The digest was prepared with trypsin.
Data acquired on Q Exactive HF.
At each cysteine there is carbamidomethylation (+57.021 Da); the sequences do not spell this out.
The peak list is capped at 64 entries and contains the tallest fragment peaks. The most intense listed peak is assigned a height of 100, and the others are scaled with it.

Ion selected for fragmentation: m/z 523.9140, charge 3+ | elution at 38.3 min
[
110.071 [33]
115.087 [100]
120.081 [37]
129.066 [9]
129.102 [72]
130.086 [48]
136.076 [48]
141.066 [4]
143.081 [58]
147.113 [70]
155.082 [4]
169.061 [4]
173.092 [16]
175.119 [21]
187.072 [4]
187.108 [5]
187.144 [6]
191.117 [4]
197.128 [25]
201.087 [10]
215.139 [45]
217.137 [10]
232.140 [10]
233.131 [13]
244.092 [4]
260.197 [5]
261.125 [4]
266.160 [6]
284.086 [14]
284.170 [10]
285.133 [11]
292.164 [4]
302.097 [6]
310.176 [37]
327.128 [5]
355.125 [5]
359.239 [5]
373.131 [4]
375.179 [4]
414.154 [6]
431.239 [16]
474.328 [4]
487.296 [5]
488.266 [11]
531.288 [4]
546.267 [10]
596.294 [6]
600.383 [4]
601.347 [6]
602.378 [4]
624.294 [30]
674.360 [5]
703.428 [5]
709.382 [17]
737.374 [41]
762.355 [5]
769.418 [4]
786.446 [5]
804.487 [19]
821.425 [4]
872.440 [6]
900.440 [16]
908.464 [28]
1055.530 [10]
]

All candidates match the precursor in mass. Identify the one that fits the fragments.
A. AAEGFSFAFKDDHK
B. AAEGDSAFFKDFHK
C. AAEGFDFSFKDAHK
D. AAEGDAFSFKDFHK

D; AAEGDAFSFKDFHK.

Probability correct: 0.99
Marked peaks:
115.087,a2
129.102,y1-H2O
147.113,y1
143.081,b2
130.086,y1-NH3
120.081,immonium F
110.071,immonium H
908.464,y7
173.092,int. AE-CO
431.239,y3
284.086,int. EGD-H2O
285.133,int. FH
1055.530,y8
284.170,y2
201.087,int. AE
546.267,y4
266.160,y2-H2O
302.097,int. EGD
674.360,y5
244.092,int. GDA
821.425,y6
187.072,int. EG
169.061,int. EG-H2O